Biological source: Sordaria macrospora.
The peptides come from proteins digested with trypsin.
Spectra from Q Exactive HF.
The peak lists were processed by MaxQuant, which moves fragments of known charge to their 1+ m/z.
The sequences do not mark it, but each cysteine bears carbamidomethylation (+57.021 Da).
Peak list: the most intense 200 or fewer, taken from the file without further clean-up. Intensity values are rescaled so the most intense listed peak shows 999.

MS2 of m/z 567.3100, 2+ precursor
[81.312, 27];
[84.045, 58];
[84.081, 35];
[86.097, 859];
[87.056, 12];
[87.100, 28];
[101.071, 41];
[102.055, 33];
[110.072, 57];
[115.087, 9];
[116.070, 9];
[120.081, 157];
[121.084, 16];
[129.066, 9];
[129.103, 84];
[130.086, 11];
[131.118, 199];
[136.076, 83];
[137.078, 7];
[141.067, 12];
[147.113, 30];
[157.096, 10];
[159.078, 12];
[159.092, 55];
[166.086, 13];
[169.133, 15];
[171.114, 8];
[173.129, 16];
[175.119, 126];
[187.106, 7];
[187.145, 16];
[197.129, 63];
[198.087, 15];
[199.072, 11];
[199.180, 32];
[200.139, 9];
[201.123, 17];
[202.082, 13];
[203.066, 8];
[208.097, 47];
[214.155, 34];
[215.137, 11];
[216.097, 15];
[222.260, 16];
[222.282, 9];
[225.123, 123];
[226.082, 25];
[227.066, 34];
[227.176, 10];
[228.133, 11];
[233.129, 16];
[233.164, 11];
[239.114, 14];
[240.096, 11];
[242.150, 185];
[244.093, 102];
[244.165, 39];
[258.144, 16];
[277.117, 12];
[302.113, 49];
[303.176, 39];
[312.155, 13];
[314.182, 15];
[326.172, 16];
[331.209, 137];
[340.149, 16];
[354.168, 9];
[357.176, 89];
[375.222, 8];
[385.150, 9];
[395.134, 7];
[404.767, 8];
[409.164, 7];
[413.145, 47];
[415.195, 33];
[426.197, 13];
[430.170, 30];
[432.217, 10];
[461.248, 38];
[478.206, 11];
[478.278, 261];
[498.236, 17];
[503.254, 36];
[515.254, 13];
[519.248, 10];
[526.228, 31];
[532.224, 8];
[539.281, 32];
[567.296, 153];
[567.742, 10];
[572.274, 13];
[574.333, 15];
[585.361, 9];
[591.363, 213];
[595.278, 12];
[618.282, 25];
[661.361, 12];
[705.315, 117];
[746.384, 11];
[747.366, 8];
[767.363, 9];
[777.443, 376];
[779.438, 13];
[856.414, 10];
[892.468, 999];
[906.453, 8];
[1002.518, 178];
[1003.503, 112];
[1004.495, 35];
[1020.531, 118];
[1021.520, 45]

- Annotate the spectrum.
  175.119 → y1 +R
331.209 → y3 +GV
478.278 → y4 +F
591.363 → y5 +L
777.443 → y6 +W
892.468 → y7 +D
1020.531 → y8 +Q
242.150 → b2 +IQ
357.176 → b3 +D
314.182 → y3-NH3
461.248 → y4-NH3
574.333 → y5-NH3
1002.518 → y8-H2O
1003.503 → y8-NH3
225.123 → b2-NH3
340.149 → b3-NH3
526.228 → b4-NH3
214.155 → a2
129.103 → internal-GV-CO
157.096 → internal-GV
216.097 → internal-QD-CO
244.093 → internal-QD
302.113 → internal-DW
415.195 → internal-DWL
430.170 → internal-QDW
84.045 → imm Q-NH3
86.097 → imm L/I
101.071 → imm Q
120.081 → imm F
159.092 → imm W
87.100 → imm L/I iso1
121.084 → imm F iso1

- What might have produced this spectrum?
    IQDWLFGVR (confidence 99%)

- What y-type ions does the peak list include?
  y1, y3, y4, y5, y6, y7 and y8.

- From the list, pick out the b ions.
  b2 and b3.